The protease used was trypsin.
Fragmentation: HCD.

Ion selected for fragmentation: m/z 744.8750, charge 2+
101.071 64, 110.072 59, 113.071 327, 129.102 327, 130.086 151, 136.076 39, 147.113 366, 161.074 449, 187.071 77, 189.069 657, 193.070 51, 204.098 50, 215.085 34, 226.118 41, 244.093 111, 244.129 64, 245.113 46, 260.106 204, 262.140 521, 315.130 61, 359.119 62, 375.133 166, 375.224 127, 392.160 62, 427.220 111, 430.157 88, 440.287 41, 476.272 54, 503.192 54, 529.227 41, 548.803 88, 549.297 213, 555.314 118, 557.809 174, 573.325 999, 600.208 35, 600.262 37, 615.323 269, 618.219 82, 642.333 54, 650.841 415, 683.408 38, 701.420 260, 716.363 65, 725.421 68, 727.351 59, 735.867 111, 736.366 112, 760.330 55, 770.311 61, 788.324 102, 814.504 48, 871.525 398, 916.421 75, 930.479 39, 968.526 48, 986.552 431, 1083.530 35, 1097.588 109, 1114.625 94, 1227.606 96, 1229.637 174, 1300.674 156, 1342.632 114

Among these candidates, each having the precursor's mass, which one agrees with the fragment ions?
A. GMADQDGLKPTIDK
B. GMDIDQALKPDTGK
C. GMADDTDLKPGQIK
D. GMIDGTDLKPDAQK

Final answer: A, GMADQDGLKPTIDK.

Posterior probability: 0.99
Peak assignments:
101.071	imm(Q)
129.102	y1-H2O
130.086	y1-NH3
147.113	y1
161.074	a2
187.071	internal AD
189.069	b2
244.093	internal DQ
244.129	y2-H2O
245.113	y2-NH3
260.106	b3
262.140	y2
315.130	internal ADQ
359.119	internal DQD
375.133	b4
375.224	y3
427.220	internal PTID
430.157	internal ADQD
440.287	internal LKPT
476.272	y4
503.192	b5
548.803	y10-H2O++
549.297	y10-NH3++
555.314	y5-H2O
557.809	y10++
573.325	y5
600.208	b6-H2O
615.323	y11++
618.219	b6
642.333	y12-NH3++
650.841	y12++
683.408	y6-H2O
701.420	y6
716.363	y13++
735.867	precursor-H2O++
736.366	precursor-H2O++ 13C
760.330	a8
770.311	b8-H2O
788.324	b8
814.504	y7
871.525	y8
916.421	b9
986.552	y9
1097.588	y10-NH3
1227.606	b12
1229.637	y11
1300.674	y12
1342.632	b13